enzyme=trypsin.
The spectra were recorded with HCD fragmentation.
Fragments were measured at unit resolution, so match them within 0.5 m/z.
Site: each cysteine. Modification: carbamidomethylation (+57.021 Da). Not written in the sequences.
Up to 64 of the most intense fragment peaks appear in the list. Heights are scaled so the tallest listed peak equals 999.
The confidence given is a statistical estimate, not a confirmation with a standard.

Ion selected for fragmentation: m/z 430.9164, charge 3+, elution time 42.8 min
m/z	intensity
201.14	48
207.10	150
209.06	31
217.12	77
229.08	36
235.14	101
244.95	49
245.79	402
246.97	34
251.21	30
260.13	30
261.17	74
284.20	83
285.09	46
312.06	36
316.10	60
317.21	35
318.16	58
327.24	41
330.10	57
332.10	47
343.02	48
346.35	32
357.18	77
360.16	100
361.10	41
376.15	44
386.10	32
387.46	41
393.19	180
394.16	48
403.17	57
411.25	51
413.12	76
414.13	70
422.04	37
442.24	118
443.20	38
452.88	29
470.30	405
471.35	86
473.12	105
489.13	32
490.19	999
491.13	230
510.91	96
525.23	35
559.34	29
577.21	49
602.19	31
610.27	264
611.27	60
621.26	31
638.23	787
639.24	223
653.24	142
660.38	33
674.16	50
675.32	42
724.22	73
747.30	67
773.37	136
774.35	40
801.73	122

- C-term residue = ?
  Arginine [R].

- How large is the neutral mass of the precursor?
  Neutral mass: 1289.727 Da; formula: (m/z − 1.00728) × 3.

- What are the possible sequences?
  RISLPAYPFAR
Est. probability: 99%
Runners-up: none

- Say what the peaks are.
  245.79 y4++ or y2 | 284.20 b5++ | 357.18 b3 | 393.19 y3 | 394.16 y3 isotope | 442.24 a4 | 470.30 b4 | 471.35 b4 isotope | 473.12 y4-NH3 | 490.19 y4 | 491.13 y4 isotope | 638.23 b6 | 639.24 b6 isotope | 653.24 y5 | 724.22 y6

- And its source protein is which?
  Polyketide synthase PksL (pksL, Q05470), residues 2520 to 2530.